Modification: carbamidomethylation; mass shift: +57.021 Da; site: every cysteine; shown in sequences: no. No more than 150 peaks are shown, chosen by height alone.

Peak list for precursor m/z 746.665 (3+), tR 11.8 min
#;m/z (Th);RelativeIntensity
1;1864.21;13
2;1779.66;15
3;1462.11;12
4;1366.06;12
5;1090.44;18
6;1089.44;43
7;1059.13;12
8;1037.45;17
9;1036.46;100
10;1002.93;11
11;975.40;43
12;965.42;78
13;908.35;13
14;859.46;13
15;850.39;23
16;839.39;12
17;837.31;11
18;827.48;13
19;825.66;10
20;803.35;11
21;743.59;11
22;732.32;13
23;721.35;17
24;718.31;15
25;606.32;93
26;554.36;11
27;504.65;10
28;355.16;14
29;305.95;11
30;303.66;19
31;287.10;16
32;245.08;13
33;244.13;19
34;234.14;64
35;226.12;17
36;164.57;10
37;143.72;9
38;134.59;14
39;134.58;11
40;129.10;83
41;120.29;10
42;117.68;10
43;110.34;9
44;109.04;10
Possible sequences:
1. KDEAGSSGAGDNLADEDTRDSK	near certain
Chemical formula: C86H140N28O42 | Monoisotopic mass: 2236.9680 Da | Bond coverage: 11 of 21 | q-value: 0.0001 | From protein: Protein FAM83H (Fam83h, Q148V8) | Order not fixed by the main ion series: K1-D2, E3-G8, G10-D11, T18-D20, S21-K22
Marked peaks: y9 = 1036.46, y5 = 606.32, y1-H2O = 129.10, y8 = 965.42, y2 = 234.14, b12 = 1089.44, b11 = 975.40, y7 = 850.39, b2 = 244.13, y5++ = 303.66, b12 isotope = 1090.44, y6 = 721.35, y9 isotope = 1037.45, b2-H2O = 226.12, internal GDN = 287.10, y13++ = 718.31, b3-H2O = 355.16, internal DE = 245.08, b8 = 732.32, b9 = 803.35, b20++ = 1002.93

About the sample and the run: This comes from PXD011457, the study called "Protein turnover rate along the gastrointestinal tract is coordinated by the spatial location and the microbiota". Sample: Mus musculus. Sample details: fraction: SAX fraction pH 3. Peptides were produced with trypsin as the protease. The fragments were produced by HCD.